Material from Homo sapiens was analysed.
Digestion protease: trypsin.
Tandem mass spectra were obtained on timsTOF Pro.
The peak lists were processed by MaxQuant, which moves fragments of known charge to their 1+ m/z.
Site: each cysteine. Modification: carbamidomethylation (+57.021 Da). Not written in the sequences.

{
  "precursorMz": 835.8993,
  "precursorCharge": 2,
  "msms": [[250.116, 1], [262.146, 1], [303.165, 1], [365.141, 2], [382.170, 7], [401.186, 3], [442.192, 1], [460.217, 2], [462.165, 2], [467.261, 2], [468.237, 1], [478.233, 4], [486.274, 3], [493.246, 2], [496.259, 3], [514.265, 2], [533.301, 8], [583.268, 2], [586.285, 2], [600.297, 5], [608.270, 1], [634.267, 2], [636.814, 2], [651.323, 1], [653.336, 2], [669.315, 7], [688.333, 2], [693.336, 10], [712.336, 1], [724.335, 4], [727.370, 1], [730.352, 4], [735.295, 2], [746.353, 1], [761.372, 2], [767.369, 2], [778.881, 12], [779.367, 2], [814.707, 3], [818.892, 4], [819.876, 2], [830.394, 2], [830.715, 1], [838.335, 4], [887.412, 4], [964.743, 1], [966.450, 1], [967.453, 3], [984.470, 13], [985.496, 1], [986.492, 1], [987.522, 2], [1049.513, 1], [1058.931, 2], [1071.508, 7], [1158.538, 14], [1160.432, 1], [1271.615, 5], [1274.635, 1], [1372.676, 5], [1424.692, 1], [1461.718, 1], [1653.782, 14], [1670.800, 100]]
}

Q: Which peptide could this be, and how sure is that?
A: {"NPSTISSPGHCASLSR": 0.99}

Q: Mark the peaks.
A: {"y(2)": 262.146, "b(4)-H2O": 382.170, "y(5)": 533.301, "b(6)-NH3": 583.268, "b(6)": 600.297, "b(7)-H2O": 669.315, "y(6)": 693.336, "y(14)^2": 730.352, "b(8)-NH3": 767.369, "y(15)^2": 778.881, "y(7)": 830.394, "y(8)": 887.412, "y(9)-H2O": 966.450, "y(9)-NH3": 967.453, "y(9)": 984.470, "y(10)": 1071.508, "y(11)": 1158.538, "y(12)": 1271.615, "y(13)": 1372.676, "parent": 1670.800}

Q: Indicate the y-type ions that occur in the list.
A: y2, y5, y6, y7, y8, y9, y10, y11, y12, y13, y14 and y15.

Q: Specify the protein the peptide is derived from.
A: Regenerating islet-derived protein 3-alpha (REG3A, Q06141), residues 136 to 151.

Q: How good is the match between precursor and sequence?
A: That is an error of -0.1 ppm, since the calculated m/z is 835.8994.

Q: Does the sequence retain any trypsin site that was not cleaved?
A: Zero missed sites.